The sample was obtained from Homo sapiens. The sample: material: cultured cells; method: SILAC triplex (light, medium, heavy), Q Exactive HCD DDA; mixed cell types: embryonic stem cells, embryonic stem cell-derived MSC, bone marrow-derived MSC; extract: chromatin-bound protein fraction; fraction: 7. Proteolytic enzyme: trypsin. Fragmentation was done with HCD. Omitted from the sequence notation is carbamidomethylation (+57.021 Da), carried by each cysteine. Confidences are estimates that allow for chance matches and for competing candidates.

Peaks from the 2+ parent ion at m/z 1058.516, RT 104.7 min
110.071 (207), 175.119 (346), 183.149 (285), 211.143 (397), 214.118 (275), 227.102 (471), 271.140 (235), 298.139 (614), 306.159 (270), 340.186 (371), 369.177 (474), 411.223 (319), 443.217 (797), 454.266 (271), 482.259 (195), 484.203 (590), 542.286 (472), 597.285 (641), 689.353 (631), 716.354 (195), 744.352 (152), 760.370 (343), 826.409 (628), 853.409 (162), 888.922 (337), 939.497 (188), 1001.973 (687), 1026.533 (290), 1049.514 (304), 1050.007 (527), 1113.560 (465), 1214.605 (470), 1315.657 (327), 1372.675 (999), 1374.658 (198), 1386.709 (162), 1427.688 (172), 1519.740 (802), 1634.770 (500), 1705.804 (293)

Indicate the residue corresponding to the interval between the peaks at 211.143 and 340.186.
The separation is 129.043, consistent with glutamate (E) at residue mass 129.043.

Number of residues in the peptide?
19 residues long.

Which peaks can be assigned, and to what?
175.119: y_1 +R | 306.159: y_2 +M | 443.217: y_3 +H | 542.286: y_4 +V | 689.353: y_5 +F | 826.409: y_6 +H | 939.497: y_7 +L | 1026.533: y_8 +S | 1113.560: y_9 +S | 1214.605: y_10 +T | 1315.657: y_11 +T | 1372.675: y_12 +G | 1519.740: y_13 +F | 760.370: y_13++ | 1634.770: y_14 +D | 1705.804: y_15 +A | 853.409: y_15++ | 888.922: y_16++ +A | 1001.973: y_18++ +PE | 211.143: b_2 +LP | 340.186: b_3 +E | 411.223: b_4 +A | 482.259: b_5 +A | 597.285: b_6 +D | 744.352: b_7 +F | 1427.688: b_14 | 183.149: a_2 | 454.266: a_5 | 716.354: a_7 | 1049.514: p-H2O++ | 1050.007: p-NH3++ | 227.102: int(PE) | 298.139: int(PEA) | 369.177: int(PEAA) | 484.203: int(PEAAD) | 110.071: imm(H)

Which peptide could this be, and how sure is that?
LPEAADFGTTSSLHFVHMR
P(correct): 99%

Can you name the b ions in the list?
b2, b3, b4, b5, b6, b7 and b14.

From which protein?
G-rich sequence factor 1 (GRSF1, Q12849), residues 388 to 406.

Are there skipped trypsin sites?
No, none.

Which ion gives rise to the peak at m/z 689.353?
It is y_5 at m/z 689.353: the last 5 residues (FVHMR), charge 1+.